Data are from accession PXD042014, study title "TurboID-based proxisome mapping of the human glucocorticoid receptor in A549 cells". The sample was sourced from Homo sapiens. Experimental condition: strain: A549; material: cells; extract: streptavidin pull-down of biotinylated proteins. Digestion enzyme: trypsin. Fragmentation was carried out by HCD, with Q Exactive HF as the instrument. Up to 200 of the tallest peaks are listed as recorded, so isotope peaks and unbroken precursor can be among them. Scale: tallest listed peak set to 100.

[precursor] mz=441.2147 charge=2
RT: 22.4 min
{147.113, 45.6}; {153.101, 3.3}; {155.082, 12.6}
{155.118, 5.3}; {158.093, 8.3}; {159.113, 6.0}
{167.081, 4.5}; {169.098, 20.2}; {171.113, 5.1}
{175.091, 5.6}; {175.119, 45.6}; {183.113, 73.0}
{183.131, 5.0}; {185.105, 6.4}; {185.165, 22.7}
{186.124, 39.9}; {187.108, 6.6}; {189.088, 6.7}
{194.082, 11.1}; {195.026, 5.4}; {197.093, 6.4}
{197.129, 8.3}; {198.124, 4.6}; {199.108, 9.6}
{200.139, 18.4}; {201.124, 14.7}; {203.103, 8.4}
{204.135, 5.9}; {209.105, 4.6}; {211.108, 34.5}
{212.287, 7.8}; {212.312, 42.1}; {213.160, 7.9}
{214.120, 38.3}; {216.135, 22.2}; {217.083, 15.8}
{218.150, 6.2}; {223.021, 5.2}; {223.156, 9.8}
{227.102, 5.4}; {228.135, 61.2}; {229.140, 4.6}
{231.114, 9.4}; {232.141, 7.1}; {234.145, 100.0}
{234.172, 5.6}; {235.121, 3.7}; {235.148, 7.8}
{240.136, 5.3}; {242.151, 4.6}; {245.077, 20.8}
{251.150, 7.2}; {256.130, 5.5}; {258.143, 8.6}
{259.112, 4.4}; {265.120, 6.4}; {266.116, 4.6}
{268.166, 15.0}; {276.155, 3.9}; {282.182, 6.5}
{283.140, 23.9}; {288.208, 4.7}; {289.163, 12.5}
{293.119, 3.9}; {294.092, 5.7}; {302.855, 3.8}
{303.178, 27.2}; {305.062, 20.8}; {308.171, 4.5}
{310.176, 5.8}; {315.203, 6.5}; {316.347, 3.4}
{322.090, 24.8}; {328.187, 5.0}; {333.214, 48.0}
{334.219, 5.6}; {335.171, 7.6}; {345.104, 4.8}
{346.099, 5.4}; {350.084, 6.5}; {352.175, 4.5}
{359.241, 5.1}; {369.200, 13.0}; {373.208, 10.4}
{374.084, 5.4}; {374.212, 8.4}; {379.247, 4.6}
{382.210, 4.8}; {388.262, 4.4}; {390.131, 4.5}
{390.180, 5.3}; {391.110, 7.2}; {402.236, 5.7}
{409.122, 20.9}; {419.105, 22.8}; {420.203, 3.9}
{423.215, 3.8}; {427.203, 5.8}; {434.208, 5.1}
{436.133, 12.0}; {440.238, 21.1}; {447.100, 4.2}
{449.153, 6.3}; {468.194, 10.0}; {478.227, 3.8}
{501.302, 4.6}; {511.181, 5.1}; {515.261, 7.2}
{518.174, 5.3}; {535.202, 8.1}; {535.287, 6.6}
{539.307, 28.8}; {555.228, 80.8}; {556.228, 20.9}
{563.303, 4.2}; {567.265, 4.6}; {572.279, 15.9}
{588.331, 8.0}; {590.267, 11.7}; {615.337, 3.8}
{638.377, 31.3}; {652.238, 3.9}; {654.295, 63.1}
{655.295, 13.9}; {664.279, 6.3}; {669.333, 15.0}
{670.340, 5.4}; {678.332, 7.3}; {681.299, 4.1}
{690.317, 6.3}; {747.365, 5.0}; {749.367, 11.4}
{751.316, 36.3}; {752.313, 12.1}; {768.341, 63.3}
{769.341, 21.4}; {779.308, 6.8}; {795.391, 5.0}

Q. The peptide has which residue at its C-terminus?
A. It is lysine (K).

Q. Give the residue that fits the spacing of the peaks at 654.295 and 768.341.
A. They sit 114.046 apart, and that matches asparagine (N) (residue mass 114.043).

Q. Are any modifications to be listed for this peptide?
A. Yes, the peptide bears cysteinylation on C4.

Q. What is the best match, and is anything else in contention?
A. LNVC[Cysteinyl]VSK (confidence 0.90)

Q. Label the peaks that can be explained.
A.
* 147.113 = y1
* 234.145 = y2
* 333.214 = y3
* 555.228 = y4
* 654.295 = y5
* 768.341 = y6
* 228.135 = b2
* 216.135 = y2-H2O
* 315.203 = y3-H2O
* 751.316 = y6-NH3
* 211.108 = b2-NH3
* 310.176 = b3-NH3
* 200.139 = a2
* 391.110 = int. C[Cysteinyl]VS-H2O
* 409.122 = int. C[Cysteinyl]VS
* 436.133 = int. NVC[Cysteinyl]
* 535.202 = int. NVC[Cysteinyl]V
* 229.140 = b2 M+1
* 235.148 = y2 M+1
* 334.219 = y3 M+1
* 556.228 = y4 M+1
* 655.295 = y5 M+1
* 752.313 = y6-NH3 M+1
* 769.341 = y6 M+1

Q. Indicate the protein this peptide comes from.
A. Heterogeneous nuclear ribonucleoprotein L-like (HNRNPLL, Q8WVV9), residues 402 to 408; the same sequence is also encoded elsewhere (other genes: 1).

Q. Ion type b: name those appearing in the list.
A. b2.